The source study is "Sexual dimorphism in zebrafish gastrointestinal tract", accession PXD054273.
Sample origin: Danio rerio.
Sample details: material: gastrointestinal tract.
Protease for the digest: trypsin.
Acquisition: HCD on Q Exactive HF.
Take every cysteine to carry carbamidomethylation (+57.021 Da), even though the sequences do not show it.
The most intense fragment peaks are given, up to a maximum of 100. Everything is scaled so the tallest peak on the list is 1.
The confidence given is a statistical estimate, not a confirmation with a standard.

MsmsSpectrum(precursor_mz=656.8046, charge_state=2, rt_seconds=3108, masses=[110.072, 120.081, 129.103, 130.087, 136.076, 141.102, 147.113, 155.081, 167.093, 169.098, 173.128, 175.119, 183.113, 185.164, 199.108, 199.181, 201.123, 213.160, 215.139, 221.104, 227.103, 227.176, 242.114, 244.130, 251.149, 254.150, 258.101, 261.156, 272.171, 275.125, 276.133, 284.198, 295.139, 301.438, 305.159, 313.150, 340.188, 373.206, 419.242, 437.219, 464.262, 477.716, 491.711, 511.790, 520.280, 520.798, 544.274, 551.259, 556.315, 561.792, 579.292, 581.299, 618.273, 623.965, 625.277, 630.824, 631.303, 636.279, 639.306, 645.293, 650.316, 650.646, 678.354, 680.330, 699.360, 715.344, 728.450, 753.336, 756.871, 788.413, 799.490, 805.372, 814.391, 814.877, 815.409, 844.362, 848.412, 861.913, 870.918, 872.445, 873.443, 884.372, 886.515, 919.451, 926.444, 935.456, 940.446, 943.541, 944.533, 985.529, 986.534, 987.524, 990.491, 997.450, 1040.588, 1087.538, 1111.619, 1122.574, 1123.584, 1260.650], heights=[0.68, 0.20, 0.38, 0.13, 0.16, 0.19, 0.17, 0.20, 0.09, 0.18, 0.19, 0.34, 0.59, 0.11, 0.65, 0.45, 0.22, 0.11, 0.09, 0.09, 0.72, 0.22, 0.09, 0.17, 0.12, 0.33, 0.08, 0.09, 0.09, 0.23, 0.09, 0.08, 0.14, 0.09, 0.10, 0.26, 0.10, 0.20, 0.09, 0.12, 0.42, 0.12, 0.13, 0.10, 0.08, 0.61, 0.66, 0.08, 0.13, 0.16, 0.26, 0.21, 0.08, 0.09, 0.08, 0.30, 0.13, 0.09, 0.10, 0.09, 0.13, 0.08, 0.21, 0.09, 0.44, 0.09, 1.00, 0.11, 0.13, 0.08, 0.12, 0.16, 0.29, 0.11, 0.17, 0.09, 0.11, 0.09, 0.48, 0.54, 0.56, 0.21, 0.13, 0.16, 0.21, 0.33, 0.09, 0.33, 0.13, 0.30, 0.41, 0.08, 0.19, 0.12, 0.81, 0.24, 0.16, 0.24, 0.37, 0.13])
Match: ESVLMQFCGNK (90%)
Modifications: only the fixed ones
Molecular formula: C55H89N15O18S2
Theoretical neutral mass: 1311.5951 Da
Share of listed intensity explained: 7%
Cleavages seen: 6 of 10
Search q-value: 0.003
Order not fixed by the main ion series: E1-V3, F7-G9
Identified fragments:
imm. F	120.081
y1-H2O	129.103
y1-NH3	130.087
y1	147.113
y2-NH3	244.130
y2	261.156
y5	625.277
y6	753.336
y7	884.372
y8	997.450